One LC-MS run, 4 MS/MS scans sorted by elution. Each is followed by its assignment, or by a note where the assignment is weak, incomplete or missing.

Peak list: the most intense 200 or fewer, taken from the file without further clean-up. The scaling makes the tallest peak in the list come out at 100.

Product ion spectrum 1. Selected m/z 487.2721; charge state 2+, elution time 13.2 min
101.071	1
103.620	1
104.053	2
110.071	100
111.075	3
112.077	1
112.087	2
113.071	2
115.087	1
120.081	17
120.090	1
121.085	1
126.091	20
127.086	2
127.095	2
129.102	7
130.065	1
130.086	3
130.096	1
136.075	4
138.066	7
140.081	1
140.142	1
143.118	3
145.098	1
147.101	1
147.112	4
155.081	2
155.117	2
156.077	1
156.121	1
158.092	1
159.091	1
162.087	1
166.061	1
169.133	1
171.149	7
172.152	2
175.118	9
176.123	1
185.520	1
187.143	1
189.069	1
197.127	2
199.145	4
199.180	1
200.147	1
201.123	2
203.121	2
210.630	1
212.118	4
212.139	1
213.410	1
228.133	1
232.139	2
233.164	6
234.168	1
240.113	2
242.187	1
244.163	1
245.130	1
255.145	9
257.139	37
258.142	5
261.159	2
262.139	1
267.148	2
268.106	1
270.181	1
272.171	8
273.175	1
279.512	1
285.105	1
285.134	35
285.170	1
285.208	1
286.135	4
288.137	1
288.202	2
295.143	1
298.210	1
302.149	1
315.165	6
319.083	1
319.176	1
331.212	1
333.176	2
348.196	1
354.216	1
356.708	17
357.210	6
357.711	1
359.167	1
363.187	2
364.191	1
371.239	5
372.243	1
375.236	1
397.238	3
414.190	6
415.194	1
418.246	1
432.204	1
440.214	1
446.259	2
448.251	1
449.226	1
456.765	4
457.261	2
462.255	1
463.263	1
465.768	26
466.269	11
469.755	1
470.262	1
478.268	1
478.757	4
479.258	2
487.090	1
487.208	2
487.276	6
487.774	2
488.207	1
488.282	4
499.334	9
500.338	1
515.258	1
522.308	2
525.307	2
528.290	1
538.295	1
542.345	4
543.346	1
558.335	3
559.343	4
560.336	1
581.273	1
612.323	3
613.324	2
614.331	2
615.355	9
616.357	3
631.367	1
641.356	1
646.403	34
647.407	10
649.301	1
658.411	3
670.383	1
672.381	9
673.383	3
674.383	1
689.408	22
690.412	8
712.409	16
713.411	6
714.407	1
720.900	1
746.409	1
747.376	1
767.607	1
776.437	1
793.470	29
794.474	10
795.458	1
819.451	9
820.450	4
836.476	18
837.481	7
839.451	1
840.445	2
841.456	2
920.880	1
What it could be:
- HFFK(+43.01)VPR - fairly confident
Annotated peaks: Imm-H 110.071 | Imm-H isotope 111.075 | Imm-R-NH3 112.087 | Imm-F 120.081 | Imm-F isotope 121.085 | y1-NH3 158.092 | int(VP-CO) 169.133 | y1 175.118 | y1 isotope 176.123 | int(VP) 197.127 | y2-NH3 255.145 | a2 257.139 | a2 isotope 258.142 | int(FF-CO) 267.148 | y2 272.171 | y2 isotope 273.175 | b2 285.134 | b2 isotope 286.135 | int(FF) 295.143 | int(FK(+43.01)) 319.176 | y3-NH3 354.216 | y3 371.239 | y3 isotope 372.243 | b3-H2O 414.190 | b3-H2O isotope 415.194 | int(FK(+43.01)V) 418.246 | b3 432.204 | parent-H2O^2+ 478.268 | parent-NH3^2+ 478.757 | parent-NH3^2+ isotope 479.258 | y4 542.345 | y4 isotope 543.346 | y5-NH3 672.381 | y5-NH3 isotope 673.383 | y5-NH3 2nd isotope 674.383 | y5 689.408 | y5 isotope 690.412 | y6-NH3 819.451 | y6-NH3 isotope 820.450 | y6 836.476 | y6 isotope 837.481

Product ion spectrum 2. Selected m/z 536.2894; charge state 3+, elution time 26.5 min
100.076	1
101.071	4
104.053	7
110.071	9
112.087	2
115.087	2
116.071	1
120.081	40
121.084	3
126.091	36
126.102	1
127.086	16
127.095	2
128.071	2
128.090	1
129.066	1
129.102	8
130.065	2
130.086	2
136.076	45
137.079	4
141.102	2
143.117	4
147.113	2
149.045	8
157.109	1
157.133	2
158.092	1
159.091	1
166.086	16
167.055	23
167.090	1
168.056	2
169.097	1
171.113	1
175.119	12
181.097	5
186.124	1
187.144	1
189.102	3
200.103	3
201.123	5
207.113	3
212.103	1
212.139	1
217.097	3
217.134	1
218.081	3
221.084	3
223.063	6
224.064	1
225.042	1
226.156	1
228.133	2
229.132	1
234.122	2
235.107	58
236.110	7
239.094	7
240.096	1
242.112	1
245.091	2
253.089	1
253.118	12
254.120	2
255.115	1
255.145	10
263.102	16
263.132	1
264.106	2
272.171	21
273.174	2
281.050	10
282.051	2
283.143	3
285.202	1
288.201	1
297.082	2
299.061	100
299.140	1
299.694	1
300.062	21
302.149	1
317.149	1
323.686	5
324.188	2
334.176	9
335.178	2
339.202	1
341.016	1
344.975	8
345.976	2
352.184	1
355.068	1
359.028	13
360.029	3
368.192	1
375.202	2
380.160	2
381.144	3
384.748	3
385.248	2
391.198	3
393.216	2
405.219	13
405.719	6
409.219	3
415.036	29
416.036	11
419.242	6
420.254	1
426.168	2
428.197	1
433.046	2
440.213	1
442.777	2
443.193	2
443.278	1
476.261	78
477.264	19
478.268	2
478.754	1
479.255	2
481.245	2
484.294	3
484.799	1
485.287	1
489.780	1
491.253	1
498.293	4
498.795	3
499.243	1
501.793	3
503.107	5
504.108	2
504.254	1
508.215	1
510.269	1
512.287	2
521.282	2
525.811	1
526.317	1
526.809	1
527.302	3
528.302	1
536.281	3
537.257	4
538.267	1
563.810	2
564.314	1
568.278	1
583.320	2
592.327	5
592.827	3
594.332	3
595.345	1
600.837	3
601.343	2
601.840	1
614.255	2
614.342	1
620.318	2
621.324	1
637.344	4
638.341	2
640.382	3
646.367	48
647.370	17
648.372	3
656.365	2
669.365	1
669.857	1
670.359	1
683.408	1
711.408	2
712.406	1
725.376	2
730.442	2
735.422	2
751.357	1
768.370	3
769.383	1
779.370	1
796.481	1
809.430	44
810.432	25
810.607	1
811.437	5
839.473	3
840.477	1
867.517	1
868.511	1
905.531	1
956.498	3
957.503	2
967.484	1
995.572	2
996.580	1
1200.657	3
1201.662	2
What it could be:
- KPPFGIAQMGK(+43.01)SFR - doubtful
Annotated peaks: Imm-Q 101.071 | Imm-M 104.053 | Imm-R-NH3 112.087 | Imm-F 120.081 | Imm-F isotope 121.084 | y1-H2O 157.109 | y1-NH3 158.092 | y1 175.119 | b2 226.156 | b5-H2O^2+ 255.145 | y3 409.219 | y7-NH3^2+ 440.213 | b5-NH3 510.269 | b5 527.302 | b5 isotope 528.302 | y5-NH3 620.318 | y5-NH3 isotope 621.324 | y5 637.344 | y5 isotope 638.341 | b6 640.382 | b7 711.408 | b7 isotope 712.406 | y6-NH3 751.357 | y6 768.370 | b8 839.473 | b8 isotope 840.477 | y8 967.484

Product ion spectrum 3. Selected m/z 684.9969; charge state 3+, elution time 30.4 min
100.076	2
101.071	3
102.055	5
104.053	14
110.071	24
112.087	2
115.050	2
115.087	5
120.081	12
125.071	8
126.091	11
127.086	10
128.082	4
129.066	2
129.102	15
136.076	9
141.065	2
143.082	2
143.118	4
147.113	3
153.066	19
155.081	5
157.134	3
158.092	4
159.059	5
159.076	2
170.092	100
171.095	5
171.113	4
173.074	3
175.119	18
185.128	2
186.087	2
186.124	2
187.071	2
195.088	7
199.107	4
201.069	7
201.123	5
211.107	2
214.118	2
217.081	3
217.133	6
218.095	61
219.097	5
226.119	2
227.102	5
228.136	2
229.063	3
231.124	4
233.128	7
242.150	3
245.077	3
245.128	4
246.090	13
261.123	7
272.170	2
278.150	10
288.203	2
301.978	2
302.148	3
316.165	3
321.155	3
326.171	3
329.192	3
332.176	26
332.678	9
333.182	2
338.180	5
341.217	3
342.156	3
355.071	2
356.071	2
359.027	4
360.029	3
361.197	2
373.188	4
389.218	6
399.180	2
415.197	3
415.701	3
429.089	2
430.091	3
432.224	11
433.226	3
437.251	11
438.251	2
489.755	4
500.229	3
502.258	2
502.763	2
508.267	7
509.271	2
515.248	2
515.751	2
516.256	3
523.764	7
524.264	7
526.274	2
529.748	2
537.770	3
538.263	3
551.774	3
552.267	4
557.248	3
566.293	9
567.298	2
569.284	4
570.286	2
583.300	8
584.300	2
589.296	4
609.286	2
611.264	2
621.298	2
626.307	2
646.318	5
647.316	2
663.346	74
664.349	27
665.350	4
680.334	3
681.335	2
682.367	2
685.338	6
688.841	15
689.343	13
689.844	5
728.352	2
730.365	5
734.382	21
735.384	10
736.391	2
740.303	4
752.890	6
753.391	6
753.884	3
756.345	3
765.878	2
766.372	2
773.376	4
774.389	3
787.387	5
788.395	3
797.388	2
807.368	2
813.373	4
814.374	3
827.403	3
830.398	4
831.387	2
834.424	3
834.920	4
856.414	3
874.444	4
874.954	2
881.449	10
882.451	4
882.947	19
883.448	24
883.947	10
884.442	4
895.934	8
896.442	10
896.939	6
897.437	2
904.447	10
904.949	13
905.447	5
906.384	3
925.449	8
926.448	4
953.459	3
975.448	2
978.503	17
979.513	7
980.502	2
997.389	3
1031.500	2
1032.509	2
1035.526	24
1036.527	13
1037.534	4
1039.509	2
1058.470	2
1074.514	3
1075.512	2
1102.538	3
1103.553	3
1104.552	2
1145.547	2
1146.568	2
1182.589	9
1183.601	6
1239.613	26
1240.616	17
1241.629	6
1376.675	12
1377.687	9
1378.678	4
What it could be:
- NMPYK(+42.01)HGFGPFAPEVYR selected as M+1 - confident
Annotated peaks: Imm-E 102.055 | Imm-M 104.053 | Imm-H 110.071 | Imm-R-NH3 112.087 | Imm-F 120.081 | Imm-K(ac)-NH3 126.091 | int(GP-CO) 127.086 | Imm-Y 136.076 | Imm-K(ac) 143.118 | int(GP) 155.081 | y1-NH3 158.092 | y1 175.119 | int(HG) 195.088 | int(PE-CO) 199.107 | int(PF-CO) 217.133 | a2 218.095 | a2 isotope 219.097 | int(PE) 227.102 | b2-NH3 229.063 | int(PY-CO) 233.128 | int(PF) 245.128 | b2 246.090 | int(PY) 261.123 | int(FGP) 302.148 | int(PFA) 316.165 | y2-NH3 321.155 | int(PEV) 326.171 | y5^2+ 332.176 | y5^2+ isotope 332.678 | y5^2+ 2nd isotope 333.182 | y2 338.180 | int(HGF) 342.156 | int(GPFA) 373.188 | int(HGFG) 399.180 | y7-H2O^2+ 432.224 | y3 437.251 | y3 isotope 438.251 | y8^2+ 489.755 | b8-H2O^2+ 500.229 | y4 566.293 | y4 isotope 567.298 | y5-NH3 646.318 | y5-NH3 isotope 647.316 | y5 663.346 | y5 isotope 664.349 | y5 2nd isotope 665.350 | y12-NH3^2+ 680.334 | y12^2+ 688.841 | y12^2+ isotope 689.343 | y12^2+ 2nd isotope 689.844 | y6 734.382 | y6 isotope 735.384 | y6 2nd isotope 736.391 | b6 813.373 | b6 isotope 814.374 | y7 881.449 | y7 isotope 882.451 | y8 978.503 | y8 isotope 979.513 | y9 1035.526 | y9 isotope 1036.527 | y9 2nd isotope 1037.534 | y10 1182.589 | y10 isotope 1183.601 | y11 1239.613 | y11 isotope 1240.616 | y11 2nd isotope 1241.629 | y12 1376.675 | y12 isotope 1377.687

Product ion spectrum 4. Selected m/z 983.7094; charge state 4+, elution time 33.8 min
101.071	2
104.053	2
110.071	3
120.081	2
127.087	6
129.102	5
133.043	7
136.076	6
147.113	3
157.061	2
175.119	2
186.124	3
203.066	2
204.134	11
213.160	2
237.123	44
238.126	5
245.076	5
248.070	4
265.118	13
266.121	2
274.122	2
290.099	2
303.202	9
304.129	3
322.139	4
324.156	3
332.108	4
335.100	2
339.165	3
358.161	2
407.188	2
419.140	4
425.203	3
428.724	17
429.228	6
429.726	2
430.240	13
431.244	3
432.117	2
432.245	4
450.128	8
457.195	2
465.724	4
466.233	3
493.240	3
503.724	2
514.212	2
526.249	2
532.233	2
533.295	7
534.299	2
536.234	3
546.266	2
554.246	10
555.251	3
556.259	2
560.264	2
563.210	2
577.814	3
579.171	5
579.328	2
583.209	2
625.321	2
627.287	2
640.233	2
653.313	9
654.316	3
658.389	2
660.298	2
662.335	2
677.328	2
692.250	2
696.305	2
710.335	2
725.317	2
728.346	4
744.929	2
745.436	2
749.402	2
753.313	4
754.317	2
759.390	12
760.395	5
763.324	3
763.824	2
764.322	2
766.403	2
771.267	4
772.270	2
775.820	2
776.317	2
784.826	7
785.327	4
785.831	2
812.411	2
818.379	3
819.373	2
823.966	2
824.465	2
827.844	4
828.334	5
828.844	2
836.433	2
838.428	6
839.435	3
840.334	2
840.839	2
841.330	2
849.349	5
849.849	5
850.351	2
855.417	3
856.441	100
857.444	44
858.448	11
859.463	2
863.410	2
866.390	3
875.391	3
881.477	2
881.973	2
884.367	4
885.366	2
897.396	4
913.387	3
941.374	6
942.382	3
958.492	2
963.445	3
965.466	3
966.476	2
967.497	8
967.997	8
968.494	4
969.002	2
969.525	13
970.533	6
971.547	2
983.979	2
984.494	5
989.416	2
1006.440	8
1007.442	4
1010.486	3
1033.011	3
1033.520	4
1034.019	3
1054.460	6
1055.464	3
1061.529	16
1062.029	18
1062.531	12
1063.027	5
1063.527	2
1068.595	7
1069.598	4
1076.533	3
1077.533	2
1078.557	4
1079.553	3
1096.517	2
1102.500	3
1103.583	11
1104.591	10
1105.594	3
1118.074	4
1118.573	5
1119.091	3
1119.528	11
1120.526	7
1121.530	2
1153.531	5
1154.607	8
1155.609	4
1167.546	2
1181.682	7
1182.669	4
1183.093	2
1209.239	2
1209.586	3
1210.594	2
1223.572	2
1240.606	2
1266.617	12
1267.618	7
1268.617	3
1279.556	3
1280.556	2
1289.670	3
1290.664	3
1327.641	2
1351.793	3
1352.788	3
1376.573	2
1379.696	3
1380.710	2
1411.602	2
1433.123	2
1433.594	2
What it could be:
- TYGK(+43.01)TSHGMIC(+57.02)SSDELGMGDDGTHGIIVLPPETEVGK - fairly confident
Annotated peaks: Imm-M 104.053 | Imm-H 110.071 | y1-H2O 129.102 | Imm-C(cam) 133.043 | Imm-Y 136.076 | y1 147.113 | y2-H2O 186.124 | int(SD) 203.066 | y2 204.134 | int(IV) 213.160 | a2 237.123 | a2 isotope 238.126 | int(DE) 245.076 | int(C(+57.02)S) 248.070 | b2 265.118 | b2 isotope 266.121 | int(IC(+57.02)) 274.122 | int(SSD) 290.099 | y3 303.202 | b3-H2O 304.129 | b3 322.139 | int(PPE) 324.156 | int(SDE) 332.108 | int(C(+57.02)SS) 335.100 | int(DEL) 358.161 | int(SSDE) 419.140 | int(PPET) 425.203 | y8^2+ 428.724 | y8^2+ isotope 429.228 | y8^2+ 2nd isotope 429.726 | y4 432.245 | int(C(+57.02)SSD) 450.128 | int(PETE) 457.195 | b4 493.240 | b9^2+ 503.724 | y5 533.295 | y5 isotope 534.299 | int(PPETE) 554.246 | int(PPETE) isotope 555.251 | int(PETEV) 556.259 | b10^2+ 560.264 | int(PPETEV) 653.313 | int(PPETEV) isotope 654.316 | y6 662.335 | y14^2+ 744.929 | y14^2+ isotope 745.436 | y7 759.390 | y7 isotope 760.395 | b14-H2O^2+ 775.820 | b14-NH3^2+ 776.317 | b14^2+ 784.826 | b14^2+ isotope 785.327 | b14^2+ 2nd isotope 785.831 | b7 818.379 | y16^2+ 823.966 | y16^2+ isotope 824.465 | y8-H2O 838.428 | y8-H2O isotope 839.435 | b15-H2O^2+ 840.334 | b15-H2O^2+ isotope 840.839 | b15^2+ 849.349 | b15^2+ isotope 849.849 | b15^2+ 2nd isotope 850.351 | y8 856.441 | y8 isotope 857.444 | y8 2nd isotope 858.448 | b8 875.391 | y17^2+ 881.477 | y17^2+ isotope 881.973 | y19-H2O^2+ 958.492 | y19^2+ 967.497 | y19^2+ isotope 967.997 | y19^2+ 2nd isotope 968.494 | y19^2+ 3rd isotope 969.002 | y9 969.525 | y9 isotope 970.533 | b9-NH3 989.416 | b9 1006.440 | b9 isotope 1007.442 | y20^2+ 1033.011 | y20^2+ isotope 1033.520 | y20^2+ 2nd isotope 1034.019 | y21^2+ 1061.529 | y21^2+ isotope 1062.029 | y21^2+ 2nd isotope 1062.531 | y21^2+ 3rd isotope 1063.027 | y10 1068.595 | y10 isotope 1069.598 | b10-NH3 1102.500 | y22^2+ 1118.074 | y22^2+ isotope 1118.573 | b10 1119.528 | b10 isotope 1120.526 | b10 2nd isotope 1121.530 | y11 1181.682 | b11 1279.556 | b11 isotope 1280.556 | y13 1351.793 | y13 isotope 1352.788

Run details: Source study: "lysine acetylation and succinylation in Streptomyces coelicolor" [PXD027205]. Sample from Streptomyces coelicolor. The study maps lysine acetylation and succinylation in Streptomyces coelicolor and tests how deleting the sirtuin-type deacylases CobB1 and CobB2 changes them. Wild type was profiled for the acetylome, and wild type, ∆SccobB1 and ∆SccobB2 were quantified in three biological replicates after antibody enrichment of acetylated or succinylated peptides. Sample conditions: strain: M145; material: mycelium cells; medium: TSB with 50 mM glucose; time: log phase, 2 days. Digest: trypsin. Acquisition: HCD on Q Exactive HF-X.